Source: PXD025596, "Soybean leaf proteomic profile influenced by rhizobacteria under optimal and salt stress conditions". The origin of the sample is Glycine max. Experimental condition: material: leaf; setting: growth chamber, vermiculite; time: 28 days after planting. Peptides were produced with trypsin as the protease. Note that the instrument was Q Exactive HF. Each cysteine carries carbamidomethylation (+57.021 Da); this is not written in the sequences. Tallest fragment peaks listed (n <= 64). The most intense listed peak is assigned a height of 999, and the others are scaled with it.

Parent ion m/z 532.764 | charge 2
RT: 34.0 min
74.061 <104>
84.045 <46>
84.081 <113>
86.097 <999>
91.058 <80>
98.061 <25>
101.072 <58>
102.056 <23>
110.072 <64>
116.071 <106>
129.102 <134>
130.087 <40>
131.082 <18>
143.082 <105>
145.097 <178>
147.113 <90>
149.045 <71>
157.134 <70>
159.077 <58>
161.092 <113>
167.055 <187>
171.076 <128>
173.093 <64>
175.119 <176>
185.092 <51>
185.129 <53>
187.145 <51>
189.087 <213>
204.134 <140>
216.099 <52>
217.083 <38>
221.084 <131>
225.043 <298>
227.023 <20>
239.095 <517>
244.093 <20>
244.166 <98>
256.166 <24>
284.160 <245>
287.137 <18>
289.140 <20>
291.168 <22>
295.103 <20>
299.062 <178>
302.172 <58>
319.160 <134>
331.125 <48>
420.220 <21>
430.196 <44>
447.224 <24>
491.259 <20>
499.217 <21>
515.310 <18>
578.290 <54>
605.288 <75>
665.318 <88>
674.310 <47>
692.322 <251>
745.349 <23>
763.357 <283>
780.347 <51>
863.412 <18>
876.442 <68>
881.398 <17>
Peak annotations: 147.113 (y1), 204.134 (y2), 319.160 (y3), 447.224 (y4), 605.288 (y6), 692.322 (y7), 763.357 (y8), 876.442 (y9), 189.087 (b2), 302.172 (b3), 129.102 (y1-H2O), 130.087 (y1-NH3), 430.196 (y4-NH3), 674.310 (y7-H2O), 745.349 (y8-H2O), 171.076 (b2-H2O), 284.160 (b3-H2O), 161.092 (a2), 131.082 (int(AS-CO)), 157.134 (int(IA-CO)), 159.077 (int(AS)), 185.129 (int(IA)), 216.099 (int(SQ)), 244.093 (int(QD)), 287.137 (int(ASQ)), 331.125 (int(SQD)), 74.061 (immonium T), 84.045 (immonium Q-NH3), 84.081 (immonium K-NH3), 86.097 (immonium L/I), 101.072 (immonium Q)
First choice: STIASASQDGK, almost certain
PTMs: none
Formula: C42H73N13O19
Intensity explained: 57%
Bonds covered: 8 of 10
Precursor neutral mass: 1063.513 Da